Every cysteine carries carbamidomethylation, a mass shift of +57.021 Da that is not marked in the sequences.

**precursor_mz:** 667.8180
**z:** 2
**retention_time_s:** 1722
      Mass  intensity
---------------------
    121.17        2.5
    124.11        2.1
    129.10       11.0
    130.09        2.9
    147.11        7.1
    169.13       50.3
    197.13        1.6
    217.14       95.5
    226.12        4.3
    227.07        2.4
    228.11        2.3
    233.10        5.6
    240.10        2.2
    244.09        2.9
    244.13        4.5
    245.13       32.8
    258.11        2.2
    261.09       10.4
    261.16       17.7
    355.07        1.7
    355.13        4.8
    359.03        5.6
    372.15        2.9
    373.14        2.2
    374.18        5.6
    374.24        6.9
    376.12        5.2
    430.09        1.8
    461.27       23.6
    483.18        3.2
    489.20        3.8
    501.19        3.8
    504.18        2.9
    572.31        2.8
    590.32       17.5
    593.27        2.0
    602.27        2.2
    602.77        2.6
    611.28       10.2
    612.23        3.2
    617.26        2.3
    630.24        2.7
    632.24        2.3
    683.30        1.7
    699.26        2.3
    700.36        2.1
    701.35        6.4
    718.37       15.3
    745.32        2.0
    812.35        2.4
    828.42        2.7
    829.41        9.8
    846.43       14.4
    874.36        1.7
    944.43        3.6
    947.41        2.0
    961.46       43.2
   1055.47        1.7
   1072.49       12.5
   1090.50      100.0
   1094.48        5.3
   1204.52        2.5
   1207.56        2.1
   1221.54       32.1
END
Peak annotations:
  147.11 y1 +K
  261.16 y2 +N
  374.24 y3 +L
  461.27 y4 +S
  590.32 y5 +E
  718.37 y6 +Q
  846.43 y7 +Q
  961.46 y8 +D
  1090.50 y9 +E
  1221.54 y10 +M
  611.28 y10^2+
  245.13 b2 +IM
  374.18 b3 +E
  489.20 b4 +D
  617.26 b5 +Q
  745.32 b6 +Q
  874.36 b7 +E
  129.10 y1-H2O
  130.09 y1-NH3
  244.13 y2-NH3
  572.31 y5-H2O
  700.36 y6-H2O
  701.35 y6-NH3
  828.42 y7-H2O
  829.41 y7-NH3
  944.43 y8-NH3
  1072.49 y9-H2O
  1204.52 y10-NH3
  602.27 y10-H2O^2+
  602.77 y10-NH3^2+
  217.14 a2
  233.10 int(ME-CO)
  240.10 int(QE-H2O)
  244.09 int(DQ)
  258.11 int(QE)
  261.09 int(ME)
  355.13 int(EDQ-H2O)
  372.15 int(DQQ)
  373.14 int(EDQ)
  376.12 int(MED)
  501.19 int(EDQQ)
  504.18 int(MEDQ)
Call: IMEDQQESLNK (confidence 0.99)
Mods: none
Elemental formula: C54H91N15O22S
Calculated mass: 1333.6184 Da
Mass error: +2.3 ppm
Explained intensity: 84%
Bonds covered: 10 of 10
From protein: Lupus La protein homolog (Ssb, G3GU92)
Observed mass: 1333.621 Da

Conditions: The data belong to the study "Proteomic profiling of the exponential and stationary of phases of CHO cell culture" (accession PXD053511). Organism(s): Cricetulus griseus. Sample conditions: strain: CHO-K1GS (non-antibody producing); material: cell pellet; medium: CD FortiCHO with 4 mM L-glutamine; treatment: cycloheximide before harvest; dose: 100 µg/ml for 5 min; time: 96 h (exponential phase). The proteins had been digested by trypsin. Instrument: Orbitrap Eclipse, HCD.